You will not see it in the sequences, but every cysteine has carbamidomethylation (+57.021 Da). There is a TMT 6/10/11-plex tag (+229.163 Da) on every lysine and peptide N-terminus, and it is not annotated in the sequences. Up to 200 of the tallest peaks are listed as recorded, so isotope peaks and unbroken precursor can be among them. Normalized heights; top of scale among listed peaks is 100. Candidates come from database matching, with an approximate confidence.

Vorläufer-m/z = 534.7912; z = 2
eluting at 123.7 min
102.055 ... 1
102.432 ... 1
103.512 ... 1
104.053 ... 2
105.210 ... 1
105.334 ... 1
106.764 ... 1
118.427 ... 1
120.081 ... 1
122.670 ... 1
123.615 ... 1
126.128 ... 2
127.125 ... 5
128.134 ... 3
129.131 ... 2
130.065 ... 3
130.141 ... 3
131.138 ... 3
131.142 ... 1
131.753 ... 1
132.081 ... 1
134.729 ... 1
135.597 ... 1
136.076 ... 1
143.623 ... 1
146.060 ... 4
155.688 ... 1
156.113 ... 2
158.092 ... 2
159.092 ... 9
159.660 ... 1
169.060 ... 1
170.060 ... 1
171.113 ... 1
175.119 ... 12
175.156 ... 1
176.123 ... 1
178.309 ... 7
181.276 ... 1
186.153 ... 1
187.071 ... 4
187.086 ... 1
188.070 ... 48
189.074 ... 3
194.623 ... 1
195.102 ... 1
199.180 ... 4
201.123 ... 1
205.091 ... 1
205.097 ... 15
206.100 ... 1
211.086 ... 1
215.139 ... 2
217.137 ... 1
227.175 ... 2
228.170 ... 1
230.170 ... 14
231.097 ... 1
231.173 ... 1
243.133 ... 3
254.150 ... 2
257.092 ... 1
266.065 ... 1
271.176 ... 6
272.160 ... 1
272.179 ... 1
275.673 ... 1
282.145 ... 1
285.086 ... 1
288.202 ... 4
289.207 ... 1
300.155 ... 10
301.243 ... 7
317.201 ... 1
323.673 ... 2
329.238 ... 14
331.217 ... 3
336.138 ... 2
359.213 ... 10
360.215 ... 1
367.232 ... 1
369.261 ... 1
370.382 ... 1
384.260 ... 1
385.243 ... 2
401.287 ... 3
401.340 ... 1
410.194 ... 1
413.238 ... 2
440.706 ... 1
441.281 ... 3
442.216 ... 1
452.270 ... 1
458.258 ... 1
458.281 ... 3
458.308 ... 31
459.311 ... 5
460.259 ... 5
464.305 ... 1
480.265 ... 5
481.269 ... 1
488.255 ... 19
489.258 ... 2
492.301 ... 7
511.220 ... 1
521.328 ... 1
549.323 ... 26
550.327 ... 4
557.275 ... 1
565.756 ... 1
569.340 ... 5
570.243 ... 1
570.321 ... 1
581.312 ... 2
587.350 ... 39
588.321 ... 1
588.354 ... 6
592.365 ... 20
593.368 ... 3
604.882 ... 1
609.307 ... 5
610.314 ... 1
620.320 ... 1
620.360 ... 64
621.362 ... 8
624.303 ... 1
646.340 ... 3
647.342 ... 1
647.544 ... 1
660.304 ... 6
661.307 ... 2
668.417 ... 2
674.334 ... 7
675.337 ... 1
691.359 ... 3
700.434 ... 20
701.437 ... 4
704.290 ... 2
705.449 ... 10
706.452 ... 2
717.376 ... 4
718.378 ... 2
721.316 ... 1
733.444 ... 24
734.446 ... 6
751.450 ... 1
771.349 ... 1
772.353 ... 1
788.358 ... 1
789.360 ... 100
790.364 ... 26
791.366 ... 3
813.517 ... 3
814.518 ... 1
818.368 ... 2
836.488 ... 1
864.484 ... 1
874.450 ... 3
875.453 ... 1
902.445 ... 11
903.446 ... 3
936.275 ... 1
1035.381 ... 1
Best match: VYGALMW (near certain, 98%)
Elemental formula: C49[13C]4H78N9[15N]O11S; Bond coverage: 6 of 6; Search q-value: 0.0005
Peaks accounted for: 104.05 [immonium M]; 126.13 [reporter ion]; 127.13 [reporter ion]; 128.13 [reporter ion]; 129.13 [reporter ion]; 130.14 [reporter ion]; 131.14 [reporter ion]; 131.14 [reporter ion]; 136.08 [immonium Y]; 159.09 [immonium W]; 187.09 [y1-18]; 205.10 [y1]; 206.10 [y1 iso1]; 230.17 [intact tag]; 231.17 [intact tag iso1]; 301.24 [a1]; 329.24 [b1]; 336.14 [y2]; 464.31 [a2]; 492.30 [b2]; 521.33 [a3]; 549.32 [b3]; 550.33 [b3 iso1]; 592.37 [a4]; 593.37 [a4 iso1]; 620.36 [b4]; 621.36 [b4 iso1]; 705.45 [a5]; 706.45 [a5 iso1]; 733.44 [b5]; 734.45 [b5 iso1]; 836.49 [a6]; 864.48 [b6]

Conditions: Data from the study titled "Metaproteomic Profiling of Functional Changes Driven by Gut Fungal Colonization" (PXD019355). The sample was sourced from Mus musculus. The sample: material: jejunal tissue. The proteins underwent trypsin digestion. Measured on Orbitrap Fusion Lumos (HCD).